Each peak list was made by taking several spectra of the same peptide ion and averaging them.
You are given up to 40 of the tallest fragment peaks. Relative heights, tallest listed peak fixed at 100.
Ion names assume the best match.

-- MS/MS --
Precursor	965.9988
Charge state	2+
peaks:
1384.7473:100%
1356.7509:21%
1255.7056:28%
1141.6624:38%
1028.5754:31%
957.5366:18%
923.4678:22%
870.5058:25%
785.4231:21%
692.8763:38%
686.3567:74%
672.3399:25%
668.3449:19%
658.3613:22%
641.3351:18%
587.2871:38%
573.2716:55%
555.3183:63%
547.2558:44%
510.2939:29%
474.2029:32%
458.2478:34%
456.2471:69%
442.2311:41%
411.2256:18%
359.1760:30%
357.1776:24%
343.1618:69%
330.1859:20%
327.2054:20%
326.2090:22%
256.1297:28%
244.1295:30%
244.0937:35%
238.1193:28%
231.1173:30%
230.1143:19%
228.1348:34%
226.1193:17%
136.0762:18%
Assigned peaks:
int(ASA): 230.1143
int(PSA-H2O): 238.1193
int(PSA): 256.1297
int(LNE): 357.1776
y6: 547.2558
b13^2: 692.8763
b8: 870.5058
b9: 957.5366
b10: 1028.5754
b11: 1141.6624
b12: 1255.7056
a13: 1356.7509
b13: 1384.7473
Call: RIVDTLTASALNEPSAMAA, 90%
Elemental formula: C81H139N23O29S
Calculated mass: 1929.9830 Da
Intensity explained: 33%
Cleavages seen: 6 of 18
Protein: Malonyl CoA-acyl carrier protein transacylase (fabD, P0AAI9)
Residues: 287-305
Stretches of unproven order: R1-A8, P14-A19

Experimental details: Material from Escherichia coli was analysed. Precursor fragmentation: HCD.